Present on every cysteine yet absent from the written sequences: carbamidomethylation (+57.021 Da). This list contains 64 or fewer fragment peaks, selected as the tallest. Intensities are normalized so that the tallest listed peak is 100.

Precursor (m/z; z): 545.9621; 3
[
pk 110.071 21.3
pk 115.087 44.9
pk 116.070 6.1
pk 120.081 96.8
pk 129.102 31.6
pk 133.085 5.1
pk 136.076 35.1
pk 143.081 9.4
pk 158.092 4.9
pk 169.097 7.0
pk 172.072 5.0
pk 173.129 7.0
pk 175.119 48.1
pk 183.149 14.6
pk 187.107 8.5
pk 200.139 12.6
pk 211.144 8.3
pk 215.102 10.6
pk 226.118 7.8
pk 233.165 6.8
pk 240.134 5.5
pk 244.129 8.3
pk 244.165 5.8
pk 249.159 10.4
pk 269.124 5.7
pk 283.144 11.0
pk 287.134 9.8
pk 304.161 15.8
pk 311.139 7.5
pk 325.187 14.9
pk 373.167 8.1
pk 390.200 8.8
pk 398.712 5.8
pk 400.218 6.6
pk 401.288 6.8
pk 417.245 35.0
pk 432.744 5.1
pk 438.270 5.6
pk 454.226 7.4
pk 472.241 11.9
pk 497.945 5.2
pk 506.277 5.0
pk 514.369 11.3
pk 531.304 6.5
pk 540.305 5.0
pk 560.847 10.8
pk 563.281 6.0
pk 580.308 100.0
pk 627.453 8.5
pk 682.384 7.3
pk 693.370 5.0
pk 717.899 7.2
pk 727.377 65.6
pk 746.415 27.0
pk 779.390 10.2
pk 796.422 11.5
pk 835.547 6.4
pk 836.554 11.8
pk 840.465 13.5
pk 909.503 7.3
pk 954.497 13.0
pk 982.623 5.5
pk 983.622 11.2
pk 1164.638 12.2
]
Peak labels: 175.119 is y1, 304.161 is y2, 417.245 is y3, 580.308 is y4, 727.377 is y5, 840.465 is y6, 954.497 is y7, 1164.638 is y9, 215.102 is b2, 472.241 is b4, 796.422 is b7, 398.712 is b7²⁺, 909.503 is b8, 158.092 is y1-NH3, 287.134 is y2-NH3, 400.218 is y3-NH3, 563.281 is y4-NH3, 325.187 is b3-H2O, 454.226 is b4-H2O, 779.390 is b7-NH3, 390.200 is b7-NH3²⁺, 187.107 is a2, 183.149 is internal-PL-CO, 211.144 is internal-PL, 244.129 is internal-DK, 283.144 is internal-FY-CO, 311.139 is internal-FY, 438.270 is internal-PLNL, 120.081 is immonium F, 136.076 is immonium Y
Peptide call: VDKEPLNLFYIER
Match confidence: high, 99%
Other contenders: none in contention
Calculated monoisotopic mass: 1634.8668 Da
Error: -1.4 ppm
Intensity explained: 64%
Cleavages seen: 9 of 12
Protein match: Desmocollin-3 (DSC3, Q14574)
Position in protein: 178-190
Taxon: Homo sapiens
Observed mass: 1634.864 Da

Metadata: Sample organism: Homo sapiens. Recorded for this sample: material: urine; clinical group: healthy; extract: protein fraction (ultrafiltration retentate, digested); fraction: fraction 6; method: LC-MS/MS, Q Exactive. The data were collected using HCD fragmentation.